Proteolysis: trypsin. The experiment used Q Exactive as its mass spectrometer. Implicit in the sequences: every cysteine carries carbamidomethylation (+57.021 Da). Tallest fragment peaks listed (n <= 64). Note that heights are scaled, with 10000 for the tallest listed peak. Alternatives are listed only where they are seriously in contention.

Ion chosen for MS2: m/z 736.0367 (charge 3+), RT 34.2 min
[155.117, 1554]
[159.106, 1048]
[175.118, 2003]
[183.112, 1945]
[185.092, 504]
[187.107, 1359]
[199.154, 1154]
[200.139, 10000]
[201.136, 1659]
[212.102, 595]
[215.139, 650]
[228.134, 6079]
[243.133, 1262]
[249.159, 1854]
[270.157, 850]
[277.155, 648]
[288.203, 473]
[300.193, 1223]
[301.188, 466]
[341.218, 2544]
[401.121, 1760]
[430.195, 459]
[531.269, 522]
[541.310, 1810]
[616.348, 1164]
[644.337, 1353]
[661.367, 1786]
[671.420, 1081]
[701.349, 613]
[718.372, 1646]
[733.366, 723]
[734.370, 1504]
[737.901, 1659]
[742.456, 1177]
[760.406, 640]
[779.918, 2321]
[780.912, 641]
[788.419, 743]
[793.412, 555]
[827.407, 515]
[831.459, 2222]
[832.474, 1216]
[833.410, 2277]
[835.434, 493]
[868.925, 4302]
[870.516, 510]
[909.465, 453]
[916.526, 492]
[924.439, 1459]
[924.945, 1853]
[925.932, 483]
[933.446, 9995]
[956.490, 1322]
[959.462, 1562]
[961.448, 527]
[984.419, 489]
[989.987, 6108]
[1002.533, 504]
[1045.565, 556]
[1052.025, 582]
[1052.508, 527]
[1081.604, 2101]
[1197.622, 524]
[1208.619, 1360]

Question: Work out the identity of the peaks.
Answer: 175.118 y1 +R, 788.419 y6, 916.526 y7 +K, 1045.565 y8 +E, 1208.619 y9 +Y, 733.366 y11^2+ +QE, 833.410 y13^2+ +AE, 868.925 y14^2+ +A, 933.446 y15^2+ +E, 989.987 y16^2+ +I, 228.134 b2 +NL, 341.218 b3 +I, 924.439 y15-18^2+, 200.139 a2, 215.139 int IE-28, 243.133 int IE, 924.945 y15-18^2+ isotope

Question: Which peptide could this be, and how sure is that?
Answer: NLIEAAEQEYEKEKLNER
Chance of being right: 99%
Could also be: none close
Probable second peptide in the scan: LYDPNQAALQALR/2 at m/z 736.90, with 277.155 b2, 288.203 y2, 671.420 y6, 742.456 y7, 870.516 y8, 1081.604 y10